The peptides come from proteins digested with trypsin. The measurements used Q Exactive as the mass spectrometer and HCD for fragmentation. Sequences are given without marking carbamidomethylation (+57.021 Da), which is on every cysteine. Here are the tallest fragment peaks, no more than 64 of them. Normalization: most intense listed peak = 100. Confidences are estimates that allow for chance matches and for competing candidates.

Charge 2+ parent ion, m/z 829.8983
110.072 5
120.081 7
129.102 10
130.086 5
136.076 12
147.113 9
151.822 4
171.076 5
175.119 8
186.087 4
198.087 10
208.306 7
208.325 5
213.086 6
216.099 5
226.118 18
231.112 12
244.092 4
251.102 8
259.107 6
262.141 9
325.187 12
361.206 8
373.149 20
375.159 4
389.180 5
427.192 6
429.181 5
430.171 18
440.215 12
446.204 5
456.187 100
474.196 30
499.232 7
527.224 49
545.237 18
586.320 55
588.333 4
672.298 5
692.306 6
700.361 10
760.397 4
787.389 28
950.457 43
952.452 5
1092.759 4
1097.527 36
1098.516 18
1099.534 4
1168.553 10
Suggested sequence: QFNTAFYSNPQVDK
Certainty: very strong
Chemical formula: C75H107N19O24; Theoretical neutral mass: 1657.7736 Da; Precursor mass error: +5.1 ppm; Bond coverage: 9 of 13; Neutral mass: 1657.782 Da; Order taken from the database: Q1-T4, P10-Q11
Labelled peaks: 120.081 [immonium F]; 129.102 [y1-18]; 130.086 [y1-17]; 136.076 [immonium Y]; 147.113 [y1]; 198.087 [NT-18 internal]; 216.099 [NT internal]; 226.118 [PQ internal]; 251.102 [YS internal]; 259.107 [b2-17]; 262.141 [y2]; 325.187 [PQV internal]; 361.206 [y3]; 373.149 [b3-17]; 427.192 [SNPQ internal]; 440.215 [PQVD internal]; 474.196 [b4-17]; 545.237 [b5-17]; 586.320 [y5]; 692.306 [b6-17]; 700.361 [y6]; 787.389 [y7]; 950.457 [y8]; 1097.527 [y9]; 1168.553 [y10]